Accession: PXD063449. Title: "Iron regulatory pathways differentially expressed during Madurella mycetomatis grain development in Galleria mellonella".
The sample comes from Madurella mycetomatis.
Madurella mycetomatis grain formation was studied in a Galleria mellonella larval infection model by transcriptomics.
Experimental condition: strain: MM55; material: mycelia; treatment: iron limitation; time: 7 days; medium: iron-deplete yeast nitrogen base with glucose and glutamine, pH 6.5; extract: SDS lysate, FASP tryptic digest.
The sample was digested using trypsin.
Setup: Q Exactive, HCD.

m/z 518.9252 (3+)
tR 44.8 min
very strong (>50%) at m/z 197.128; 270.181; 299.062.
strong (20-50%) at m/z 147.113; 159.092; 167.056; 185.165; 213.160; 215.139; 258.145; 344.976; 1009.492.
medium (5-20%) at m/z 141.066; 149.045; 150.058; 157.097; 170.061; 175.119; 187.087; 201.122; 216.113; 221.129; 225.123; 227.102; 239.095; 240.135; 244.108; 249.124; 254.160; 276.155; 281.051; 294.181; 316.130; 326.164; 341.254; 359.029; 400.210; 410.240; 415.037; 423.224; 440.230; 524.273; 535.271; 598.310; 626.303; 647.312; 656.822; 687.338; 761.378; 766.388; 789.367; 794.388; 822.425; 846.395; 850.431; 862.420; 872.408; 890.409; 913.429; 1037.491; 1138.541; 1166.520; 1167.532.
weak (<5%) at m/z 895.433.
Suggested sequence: ELGWRPEYTFEK (99%)
Mass error: +1.5 ppm | Backbone bonds with an ion: 8 of 11 | Organism: Madurella mycetomatis | Precursor neutral mass: 1553.754 Da
Marked peaks: 147.113 (y1), 159.092 (imm W), 215.139 (a2), 225.123 (b2-18), 258.145 (y2-18), 276.155 (y2), 400.210 (int. GWR), 423.224 (y3), 524.273 (y4), 535.271 (y8^2), 656.822 (y10^2), 687.338 (y5), 850.431 (b7-18), 913.429 (y7)